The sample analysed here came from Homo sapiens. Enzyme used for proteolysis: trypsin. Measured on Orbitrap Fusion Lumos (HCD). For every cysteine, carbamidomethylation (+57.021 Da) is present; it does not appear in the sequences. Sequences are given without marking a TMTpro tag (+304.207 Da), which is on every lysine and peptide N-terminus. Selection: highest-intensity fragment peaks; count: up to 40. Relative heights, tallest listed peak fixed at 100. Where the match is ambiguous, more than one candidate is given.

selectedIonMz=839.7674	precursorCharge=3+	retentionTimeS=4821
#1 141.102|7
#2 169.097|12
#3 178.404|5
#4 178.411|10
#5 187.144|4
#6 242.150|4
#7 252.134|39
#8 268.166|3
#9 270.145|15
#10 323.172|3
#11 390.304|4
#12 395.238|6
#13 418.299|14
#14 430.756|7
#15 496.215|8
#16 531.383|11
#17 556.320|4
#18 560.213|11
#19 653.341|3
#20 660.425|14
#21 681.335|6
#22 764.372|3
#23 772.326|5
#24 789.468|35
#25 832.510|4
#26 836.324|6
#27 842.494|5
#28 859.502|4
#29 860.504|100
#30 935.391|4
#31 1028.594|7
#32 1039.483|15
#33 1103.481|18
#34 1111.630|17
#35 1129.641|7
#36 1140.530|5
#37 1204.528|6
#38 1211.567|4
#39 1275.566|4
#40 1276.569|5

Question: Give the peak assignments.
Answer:
560.213 → y4
836.324 → y6
935.391 → y7
1103.481 → y9
1204.528 → y10
1275.566 → y11
418.299 → b1
531.383 → b2
660.425 → b3
789.468 → b4
860.504 → b5
1028.594 → b7
1129.641 → b8
496.215 → y4-64
772.326 → y6-64
1039.483 → y9-64
1140.530 → y10-64
1211.567 → y11-64
842.494 → b5-18
1111.630 → b8-18
390.304 → a1
832.510 → a5
141.102 → int AP-28
169.097 → int AP
252.134 → int PAT-18
268.166 → int PAV
270.145 → int PAT
681.335 → int PAVFEH
1276.569 → y11+i

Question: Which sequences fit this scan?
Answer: IIEEAPATIATPAVFEHM[+15.9949]EQ (98%)